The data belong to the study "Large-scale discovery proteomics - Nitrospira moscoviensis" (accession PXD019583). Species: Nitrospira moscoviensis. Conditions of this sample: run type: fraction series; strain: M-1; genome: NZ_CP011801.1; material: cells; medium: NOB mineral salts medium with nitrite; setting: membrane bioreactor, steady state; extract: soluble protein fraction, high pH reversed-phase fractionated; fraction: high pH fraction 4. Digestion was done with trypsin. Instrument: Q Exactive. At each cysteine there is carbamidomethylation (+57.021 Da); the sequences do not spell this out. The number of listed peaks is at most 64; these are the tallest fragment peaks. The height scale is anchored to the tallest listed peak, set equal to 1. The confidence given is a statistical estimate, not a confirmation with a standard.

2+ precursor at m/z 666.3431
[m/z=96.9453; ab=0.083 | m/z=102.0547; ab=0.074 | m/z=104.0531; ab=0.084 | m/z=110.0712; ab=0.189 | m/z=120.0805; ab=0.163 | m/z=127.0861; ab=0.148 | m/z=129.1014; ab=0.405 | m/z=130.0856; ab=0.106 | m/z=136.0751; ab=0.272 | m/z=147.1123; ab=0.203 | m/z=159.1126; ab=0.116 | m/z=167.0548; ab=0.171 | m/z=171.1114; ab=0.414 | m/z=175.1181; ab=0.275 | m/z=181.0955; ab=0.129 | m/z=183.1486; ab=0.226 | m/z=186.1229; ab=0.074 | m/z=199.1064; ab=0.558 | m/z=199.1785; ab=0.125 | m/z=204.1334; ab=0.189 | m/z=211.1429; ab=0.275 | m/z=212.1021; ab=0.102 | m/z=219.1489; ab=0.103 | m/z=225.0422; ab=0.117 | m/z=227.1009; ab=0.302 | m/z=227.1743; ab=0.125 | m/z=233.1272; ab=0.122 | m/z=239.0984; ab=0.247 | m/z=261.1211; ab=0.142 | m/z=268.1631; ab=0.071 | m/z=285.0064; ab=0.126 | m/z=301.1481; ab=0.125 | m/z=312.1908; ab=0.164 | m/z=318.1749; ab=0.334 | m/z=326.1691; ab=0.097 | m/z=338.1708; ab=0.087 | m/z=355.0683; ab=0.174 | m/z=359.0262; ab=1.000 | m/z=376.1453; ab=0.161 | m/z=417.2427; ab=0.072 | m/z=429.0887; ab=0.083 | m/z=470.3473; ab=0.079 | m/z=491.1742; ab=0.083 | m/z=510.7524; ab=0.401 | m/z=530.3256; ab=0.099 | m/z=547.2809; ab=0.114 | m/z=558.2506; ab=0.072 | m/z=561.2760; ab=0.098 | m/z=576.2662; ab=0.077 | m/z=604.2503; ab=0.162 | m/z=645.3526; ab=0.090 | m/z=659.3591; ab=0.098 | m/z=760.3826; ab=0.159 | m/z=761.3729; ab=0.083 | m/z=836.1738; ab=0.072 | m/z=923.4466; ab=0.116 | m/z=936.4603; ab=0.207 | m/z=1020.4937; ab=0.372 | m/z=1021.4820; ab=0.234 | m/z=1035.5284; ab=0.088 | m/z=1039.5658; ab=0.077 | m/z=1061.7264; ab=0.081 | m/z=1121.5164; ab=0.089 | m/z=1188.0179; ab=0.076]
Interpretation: IPTPYDDLVNGK, 0.99
Molecular formula: C60H94N14O20; Calculated monoisotopic mass: 1330.6769 Da; Precursor error: -3.9 ppm; Intensity explained: 35%; Bond coverage: 10 of 11; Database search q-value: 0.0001; Order taken from the database: I1-P2
Assigned peaks: y1-H2O 129.1014, y1-NH3 130.0856, immonium Y 136.0751, y1 147.1123, a2 183.1486, y2-H2O 186.1229, y2 204.1334, b2 211.1429, y3-NH3 301.1481, b3 312.1908, y3 318.1749, y4 417.2427, int. PYDD 491.1742, y9++ 510.7524, y5 530.3256, y10++ 561.2760, y6 645.3526, y7 760.3826, y8 923.4466, y9 1020.4937